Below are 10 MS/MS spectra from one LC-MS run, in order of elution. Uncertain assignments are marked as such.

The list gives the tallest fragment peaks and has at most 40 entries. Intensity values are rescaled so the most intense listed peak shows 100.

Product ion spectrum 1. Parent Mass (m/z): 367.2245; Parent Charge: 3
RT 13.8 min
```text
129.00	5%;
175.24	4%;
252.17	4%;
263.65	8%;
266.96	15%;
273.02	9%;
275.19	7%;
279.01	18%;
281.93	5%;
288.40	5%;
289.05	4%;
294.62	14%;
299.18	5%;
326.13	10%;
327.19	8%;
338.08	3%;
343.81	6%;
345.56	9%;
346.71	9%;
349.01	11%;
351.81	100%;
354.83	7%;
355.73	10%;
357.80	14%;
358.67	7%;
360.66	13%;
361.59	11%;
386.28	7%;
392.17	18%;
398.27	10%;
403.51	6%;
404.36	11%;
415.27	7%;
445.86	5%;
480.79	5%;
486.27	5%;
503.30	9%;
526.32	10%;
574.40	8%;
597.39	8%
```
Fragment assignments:
  252.17 y4++
  263.65 b4++
  275.19 y2
  349.01 b6++
  351.81 y6++
  386.28 y3-H2O
  398.27 b3
  404.36 y3 or b7-H2O++
  486.27 y4-NH3
  503.30 y4
  526.32 b4
  574.40 y5
  597.39 b5
Rank 1: [+57.0215]-RIAQAVEKK
Confidence: fair

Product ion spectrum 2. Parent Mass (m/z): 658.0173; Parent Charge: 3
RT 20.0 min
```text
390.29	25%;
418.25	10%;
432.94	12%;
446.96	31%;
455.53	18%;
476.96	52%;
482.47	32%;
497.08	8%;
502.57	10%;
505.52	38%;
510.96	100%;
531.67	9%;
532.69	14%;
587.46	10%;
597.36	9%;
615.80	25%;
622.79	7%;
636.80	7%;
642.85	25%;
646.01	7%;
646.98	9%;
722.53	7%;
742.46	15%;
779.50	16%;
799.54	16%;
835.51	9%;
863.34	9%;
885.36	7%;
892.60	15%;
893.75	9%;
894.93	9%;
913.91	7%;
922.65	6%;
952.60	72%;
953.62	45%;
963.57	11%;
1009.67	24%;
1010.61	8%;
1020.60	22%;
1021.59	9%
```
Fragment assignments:
  390.29 b7++
  446.96 b8++
  476.96 y9++
  510.96 b9++
  597.36 y11++
  615.80 b11++ or y17+++
  742.46 y7
  779.50 b7
  863.34 b16++
  892.60 b8
  893.75 b8 13C
  922.65 y17++
  952.60 y9
  953.62 y9 13C
  1020.60 b9
  1021.59 b9 13C
Rank 1: KGQH[+57.0215]AAEIQPLAQSHATK
Confidence: speculative
Other possibilities: K[+57.0215]GQHAAEIQPLAQSHATK (speculative); [+57.0215]-KGQHAAEIQPLAQSHATK (speculative); KGQHAAE[+57.0215]IQPLAQSHATK (speculative)
Same sequence; the site is what is uncertain.

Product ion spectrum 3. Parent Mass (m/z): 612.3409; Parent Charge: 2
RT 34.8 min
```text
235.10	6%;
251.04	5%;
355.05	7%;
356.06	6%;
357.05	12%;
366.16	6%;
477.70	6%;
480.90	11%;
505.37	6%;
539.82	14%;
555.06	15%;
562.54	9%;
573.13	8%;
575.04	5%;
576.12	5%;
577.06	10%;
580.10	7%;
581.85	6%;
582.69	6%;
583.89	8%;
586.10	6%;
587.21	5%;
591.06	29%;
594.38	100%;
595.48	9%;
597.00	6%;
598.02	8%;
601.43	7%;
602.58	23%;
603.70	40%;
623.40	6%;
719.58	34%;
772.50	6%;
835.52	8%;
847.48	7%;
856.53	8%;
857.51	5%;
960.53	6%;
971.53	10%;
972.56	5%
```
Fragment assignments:
  235.10 a2
  480.90 y8++
  505.37 y4
  562.54 y9++
  603.70 precursor-NH3++
  847.48 y7
  960.53 y8
Rank 1: VYINLDKETK isolated at M+1
Confidence: speculative
Other possibilities: [+57.0215]-QRLPAPDEKI (speculative)
The evidence is split between these peptides.

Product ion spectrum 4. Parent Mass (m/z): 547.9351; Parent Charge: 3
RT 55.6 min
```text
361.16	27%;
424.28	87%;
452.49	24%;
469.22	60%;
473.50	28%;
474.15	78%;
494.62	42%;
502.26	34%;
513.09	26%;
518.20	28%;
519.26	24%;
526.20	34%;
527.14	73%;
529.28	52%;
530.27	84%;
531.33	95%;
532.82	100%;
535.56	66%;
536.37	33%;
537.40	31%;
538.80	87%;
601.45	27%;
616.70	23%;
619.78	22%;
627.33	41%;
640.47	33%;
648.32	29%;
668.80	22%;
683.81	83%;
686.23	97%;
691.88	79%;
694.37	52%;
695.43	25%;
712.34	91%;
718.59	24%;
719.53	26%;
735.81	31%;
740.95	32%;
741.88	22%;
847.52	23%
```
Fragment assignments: nothing assigned
Rank 1: unassigned

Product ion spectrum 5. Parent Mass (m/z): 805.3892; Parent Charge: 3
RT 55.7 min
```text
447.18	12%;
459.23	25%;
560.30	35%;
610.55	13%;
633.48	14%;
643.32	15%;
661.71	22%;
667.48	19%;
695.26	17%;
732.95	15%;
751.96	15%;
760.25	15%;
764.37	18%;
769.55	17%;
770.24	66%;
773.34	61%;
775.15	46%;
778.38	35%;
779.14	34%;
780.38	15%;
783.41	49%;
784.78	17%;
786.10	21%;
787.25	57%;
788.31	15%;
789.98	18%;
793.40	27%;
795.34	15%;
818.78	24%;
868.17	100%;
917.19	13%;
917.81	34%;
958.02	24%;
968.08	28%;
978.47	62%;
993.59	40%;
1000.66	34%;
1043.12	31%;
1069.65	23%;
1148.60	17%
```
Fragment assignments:
  459.23 y5-NH3
  695.26 y14++
  775.15 y15++
  778.38 b7
  818.78 y16++
  868.17 y17++
  917.81 y18++
  968.08 y19++
Rank 1: EFTTTVVSC[+57.0215]SPAELQTDASGGKK isolated at M+1
Confidence: tentative
Other possibilities: EFTTTVVSC[+57.0215]SPAELQ[+0.9840]TDASGGKK (speculative)
The extra dalton could be deamidation or an isotope peak.

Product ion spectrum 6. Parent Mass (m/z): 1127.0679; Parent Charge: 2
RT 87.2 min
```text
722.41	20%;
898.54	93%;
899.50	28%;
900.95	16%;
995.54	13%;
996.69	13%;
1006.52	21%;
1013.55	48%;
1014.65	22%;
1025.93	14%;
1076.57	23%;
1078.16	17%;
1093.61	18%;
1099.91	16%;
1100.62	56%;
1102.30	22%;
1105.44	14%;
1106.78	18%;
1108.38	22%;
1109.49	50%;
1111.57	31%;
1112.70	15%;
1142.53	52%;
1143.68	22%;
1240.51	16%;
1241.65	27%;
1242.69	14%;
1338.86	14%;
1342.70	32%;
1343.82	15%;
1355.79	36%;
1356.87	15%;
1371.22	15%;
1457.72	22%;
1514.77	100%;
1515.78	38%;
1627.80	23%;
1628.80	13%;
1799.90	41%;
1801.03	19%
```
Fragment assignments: nothing assigned
Rank 1: no reliable match

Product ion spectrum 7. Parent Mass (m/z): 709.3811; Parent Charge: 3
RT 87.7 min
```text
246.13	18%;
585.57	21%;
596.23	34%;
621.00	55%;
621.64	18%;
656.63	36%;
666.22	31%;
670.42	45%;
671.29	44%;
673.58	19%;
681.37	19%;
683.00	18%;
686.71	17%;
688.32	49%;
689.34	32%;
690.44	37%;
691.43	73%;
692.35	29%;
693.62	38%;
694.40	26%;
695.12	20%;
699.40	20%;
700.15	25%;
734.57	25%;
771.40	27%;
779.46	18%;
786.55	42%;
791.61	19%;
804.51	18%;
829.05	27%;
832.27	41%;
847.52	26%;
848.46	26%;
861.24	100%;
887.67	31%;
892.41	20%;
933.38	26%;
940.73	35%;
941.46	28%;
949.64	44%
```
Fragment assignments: nothing assigned
Rank 1: none found

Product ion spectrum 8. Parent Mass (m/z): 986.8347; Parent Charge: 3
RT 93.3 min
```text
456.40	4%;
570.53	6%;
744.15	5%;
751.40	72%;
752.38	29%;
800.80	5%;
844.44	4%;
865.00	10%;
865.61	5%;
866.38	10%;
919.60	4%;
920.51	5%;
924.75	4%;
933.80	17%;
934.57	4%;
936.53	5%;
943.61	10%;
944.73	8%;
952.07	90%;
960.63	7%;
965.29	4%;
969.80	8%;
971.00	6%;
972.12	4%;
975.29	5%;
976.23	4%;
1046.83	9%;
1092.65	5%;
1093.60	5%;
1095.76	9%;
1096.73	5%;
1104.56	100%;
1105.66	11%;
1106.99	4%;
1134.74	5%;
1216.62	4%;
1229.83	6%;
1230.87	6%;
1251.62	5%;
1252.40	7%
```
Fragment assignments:
  456.40 b4
  751.40 y7
  752.38 y7 13C
  844.44 y15++
  865.61 b15++
  866.38 y8
  933.80 b16++
  943.61 y25-H2O+++ or y25-NH3+++
  969.80 y17++
  1046.83 b18++
  1092.65 y10
  1095.76 b19-H2O++
  1104.56 b19++
  1134.74 b10
  1216.62 y21++
  1229.83 y11
  1230.87 y11 13C
  1252.40 y22++
Rank 1: IRADAYFSPIHSQ[+0.9840]LEHLLDPSSFTGR
Confidence: tentative
Other possibilities: IRADAYFSPIHSQLEHLLDPSSFTGR isolated at M+1 (speculative)
The extra dalton could be deamidation or an isotope peak.

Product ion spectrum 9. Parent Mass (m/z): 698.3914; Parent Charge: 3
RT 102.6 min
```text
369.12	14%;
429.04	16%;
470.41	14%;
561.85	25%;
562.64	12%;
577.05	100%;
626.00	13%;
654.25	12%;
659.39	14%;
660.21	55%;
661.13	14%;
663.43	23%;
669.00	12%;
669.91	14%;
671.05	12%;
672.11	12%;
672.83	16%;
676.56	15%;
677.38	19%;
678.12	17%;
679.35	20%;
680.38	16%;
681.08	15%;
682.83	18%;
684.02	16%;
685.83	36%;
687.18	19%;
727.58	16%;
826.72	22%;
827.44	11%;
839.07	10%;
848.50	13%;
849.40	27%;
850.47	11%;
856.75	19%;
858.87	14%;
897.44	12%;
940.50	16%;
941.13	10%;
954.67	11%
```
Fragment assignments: nothing assigned
Rank 1: not identified

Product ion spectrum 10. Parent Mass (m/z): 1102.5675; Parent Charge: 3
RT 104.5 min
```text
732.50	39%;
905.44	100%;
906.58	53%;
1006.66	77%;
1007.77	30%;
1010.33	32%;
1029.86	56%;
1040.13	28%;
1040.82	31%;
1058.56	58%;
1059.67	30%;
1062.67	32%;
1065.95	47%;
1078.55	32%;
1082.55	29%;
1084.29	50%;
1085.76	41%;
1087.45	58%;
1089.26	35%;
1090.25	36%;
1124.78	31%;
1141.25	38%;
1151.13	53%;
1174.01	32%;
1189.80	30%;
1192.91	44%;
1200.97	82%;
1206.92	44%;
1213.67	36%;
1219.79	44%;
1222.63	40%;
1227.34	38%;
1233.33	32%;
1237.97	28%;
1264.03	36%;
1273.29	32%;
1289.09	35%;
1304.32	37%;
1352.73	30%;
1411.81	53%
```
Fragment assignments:
  905.44 y7
  906.58 y7 13C
  1006.66 y8
  1007.77 y8 13C
  1058.56 b10
  1059.67 b10 13C
  1124.78 y19++
  1189.80 y10-NH3
  1206.92 y10
  1222.63 y21++
  1273.29 y22++
Rank 1: LEAFTQATPVPLEFVQQ[+0.9840]AQSLTPQDYNLR
Confidence: speculative
Other possibilities: LEAFTQATPVPLEFVQ[+0.9840]QAQSLTPQDYNLR (speculative); LEAFTQATPVPLEFVQQAQ[+0.9840]SLTPQDYNLR (speculative); LEAFTQATPVPLEFVQQAQSLTPQDYNLR isolated at M+1 (speculative)
Source protein: Protein PRRC1 (Prrc1, Q3UPH1)

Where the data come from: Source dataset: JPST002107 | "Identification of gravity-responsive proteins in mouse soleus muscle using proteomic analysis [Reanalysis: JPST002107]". The biological source of the sample is Mus musculus. Soleus muscle proteins, apparently split into soluble and insoluble fractions, tryptic digestion, LC-MS/MS data-dependent acquisition on LTQ Orbitrap Elite; Mascot search against UniProt, 1% FDR; label-free quantification in Progenesis. The protein sample was treated with trypsin for digestion. Spectra from LTQ Orbitrap Elite, fragmentation method CID. The fragment scans are low resolution (about ±0.5 m/z).